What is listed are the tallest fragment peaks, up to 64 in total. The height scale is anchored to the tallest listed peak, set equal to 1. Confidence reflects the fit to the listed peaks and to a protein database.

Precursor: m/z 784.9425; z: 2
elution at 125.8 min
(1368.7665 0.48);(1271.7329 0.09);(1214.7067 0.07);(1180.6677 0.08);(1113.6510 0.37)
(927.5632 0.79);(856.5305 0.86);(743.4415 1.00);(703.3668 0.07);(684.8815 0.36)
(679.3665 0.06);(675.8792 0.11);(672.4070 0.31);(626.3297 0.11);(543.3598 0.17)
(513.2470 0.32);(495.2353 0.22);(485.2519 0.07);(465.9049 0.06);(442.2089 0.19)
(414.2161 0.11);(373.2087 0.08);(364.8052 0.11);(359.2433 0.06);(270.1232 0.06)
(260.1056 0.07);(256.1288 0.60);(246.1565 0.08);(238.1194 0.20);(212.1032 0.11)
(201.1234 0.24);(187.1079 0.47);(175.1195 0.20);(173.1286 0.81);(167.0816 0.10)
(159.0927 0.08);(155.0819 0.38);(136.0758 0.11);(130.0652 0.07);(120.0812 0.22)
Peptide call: TVPGTWAIAEALLAR [99%]
Modified residues: none | Formula: C72H117N19O20 | Calculated monoisotopic mass: 1567.8722 Da | Precursor mass error: -1.1 ppm | Share of listed intensity explained: 79% | Bond coverage: 12 of 14
Fragment matches: 155.0819 = PG internal | 159.0927 = Imm-W | 173.1286 = a2 | 175.1195 = y1 | 201.1234 = b2 | 238.1194 = PGT-H2O internal | 246.1565 = y2 | 256.1288 = PGT internal | 359.2433 = y3 | 442.2089 = PGTW internal | 513.2470 = PGTWA internal | 543.3598 = y5 | 626.3297 = PGTWAI internal | 672.4070 = y6 | 675.8792 = y13-H2O^2 | 684.8815 = y13^2 | 743.4415 = y7 | 856.5305 = y8 | 927.5632 = y9 | 1113.6510 = y10 | 1214.7067 = y11 | 1271.7329 = y12 | 1368.7665 = y13

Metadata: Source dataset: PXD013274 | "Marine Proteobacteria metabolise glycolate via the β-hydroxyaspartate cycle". Sample source (organism): Paracoccus denitrificans PD1222. Experimental condition: strain: PD1222; material: cells; time: mid-exponential phase; extract: SDS lysate, tryptic peptides (SP3). The enzyme used for digestion was trypsin. Recorded on Q Exactive.